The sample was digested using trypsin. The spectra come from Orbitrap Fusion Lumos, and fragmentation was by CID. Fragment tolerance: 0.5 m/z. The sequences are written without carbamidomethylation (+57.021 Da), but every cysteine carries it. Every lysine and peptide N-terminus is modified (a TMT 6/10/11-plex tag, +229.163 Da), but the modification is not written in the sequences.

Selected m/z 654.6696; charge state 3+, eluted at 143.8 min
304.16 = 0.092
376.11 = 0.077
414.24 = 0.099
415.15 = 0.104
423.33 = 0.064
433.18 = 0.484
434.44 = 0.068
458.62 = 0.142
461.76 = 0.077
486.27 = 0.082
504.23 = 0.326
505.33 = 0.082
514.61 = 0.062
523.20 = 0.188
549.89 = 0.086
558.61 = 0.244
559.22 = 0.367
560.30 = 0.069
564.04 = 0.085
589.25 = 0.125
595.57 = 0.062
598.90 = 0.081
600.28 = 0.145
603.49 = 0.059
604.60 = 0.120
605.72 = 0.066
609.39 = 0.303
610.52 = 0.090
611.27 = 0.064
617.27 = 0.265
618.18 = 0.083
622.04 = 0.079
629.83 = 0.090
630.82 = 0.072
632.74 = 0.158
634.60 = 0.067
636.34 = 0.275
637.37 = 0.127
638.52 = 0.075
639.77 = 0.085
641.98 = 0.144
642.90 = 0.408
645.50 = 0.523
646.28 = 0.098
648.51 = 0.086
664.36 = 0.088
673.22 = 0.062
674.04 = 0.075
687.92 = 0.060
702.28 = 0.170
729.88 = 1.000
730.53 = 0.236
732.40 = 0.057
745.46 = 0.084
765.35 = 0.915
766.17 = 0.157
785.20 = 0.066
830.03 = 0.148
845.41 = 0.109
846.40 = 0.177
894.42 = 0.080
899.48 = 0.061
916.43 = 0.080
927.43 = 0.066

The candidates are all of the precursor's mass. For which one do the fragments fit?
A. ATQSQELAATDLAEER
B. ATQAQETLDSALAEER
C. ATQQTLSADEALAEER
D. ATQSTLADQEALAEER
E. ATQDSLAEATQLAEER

The peptide is ATQDSLAEATQLAEER (E). b and y ions matched to peaks: 8 for A, 6 for B, 5 for C, 6 for D and 12 for E.

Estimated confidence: 99%
Assignments: 304.16 -> y2, 433.18 -> y3, 504.23 -> y4, 617.27 -> y5, 745.46 -> y6, 846.40 -> y7, 645.50 -> b4, 732.40 -> b5, 845.41 -> b6, 916.43 -> b7, 523.20 -> b8++, 609.39 -> b10++, 673.22 -> b11++, 729.88 -> b12++, 765.35 -> b13++, 830.03 -> b14++, 894.42 -> b15++, 415.15 -> y3-H2O, 549.89 -> b9-H2O++, 664.36 -> b11-H2O++, 559.22 -> y10++ or b9++, 600.28 -> y5-NH3 or b10-H2O++, 505.33 -> y4 13C, 618.18 -> y5 13C